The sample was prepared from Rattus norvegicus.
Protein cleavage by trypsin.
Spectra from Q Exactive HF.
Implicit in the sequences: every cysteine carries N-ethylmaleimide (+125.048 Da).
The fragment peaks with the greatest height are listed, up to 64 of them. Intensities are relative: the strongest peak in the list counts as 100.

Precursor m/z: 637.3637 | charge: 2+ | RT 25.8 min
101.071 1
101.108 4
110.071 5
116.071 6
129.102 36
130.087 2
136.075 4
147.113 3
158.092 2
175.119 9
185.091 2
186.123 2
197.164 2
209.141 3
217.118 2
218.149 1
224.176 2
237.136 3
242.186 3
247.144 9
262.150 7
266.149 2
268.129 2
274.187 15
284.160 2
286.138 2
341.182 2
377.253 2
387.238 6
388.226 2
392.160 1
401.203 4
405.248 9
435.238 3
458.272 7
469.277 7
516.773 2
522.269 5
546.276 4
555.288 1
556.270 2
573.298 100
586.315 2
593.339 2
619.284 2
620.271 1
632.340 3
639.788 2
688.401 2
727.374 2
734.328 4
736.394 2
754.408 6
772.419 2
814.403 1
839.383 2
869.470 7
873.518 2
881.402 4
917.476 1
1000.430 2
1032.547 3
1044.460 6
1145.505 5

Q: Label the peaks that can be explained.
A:
y1 +P	116.071
y2 +T	217.118
y4 +PS	401.203
y6 +GK	586.315
y8 +SV	772.419
y9 +P	869.470
y9^2	435.238
y10^2 +Y	516.773
b2 +KL	242.186
b3 +Y	405.248
b6 +PSV	688.401
b8 +GK	873.518
y3-H2O	286.138
y8-H2O	754.408
b2-H2O	224.176
b3-H2O	387.238
b3-NH3	388.226
a1	101.108
a3	377.253
int. PSV-H2O	266.149
int. PSV	284.160
int. PSVG	341.182
int. PSVGK	469.277
imm Y	136.075

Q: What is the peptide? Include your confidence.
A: {"KLYPSVGKPSTP": "99%"}

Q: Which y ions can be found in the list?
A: y1, y2, y4, y6, y8, y9 and y10.

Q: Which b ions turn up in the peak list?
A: b2, b3, b6 and b8.

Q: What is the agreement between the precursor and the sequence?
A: The theoretical m/z is 637.3612, which gives an error of +4.0 ppm.

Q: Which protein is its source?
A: Mitochondrial fission process protein 1 (Mtfp1, A0ABK0M5K9), residues 165 to 176.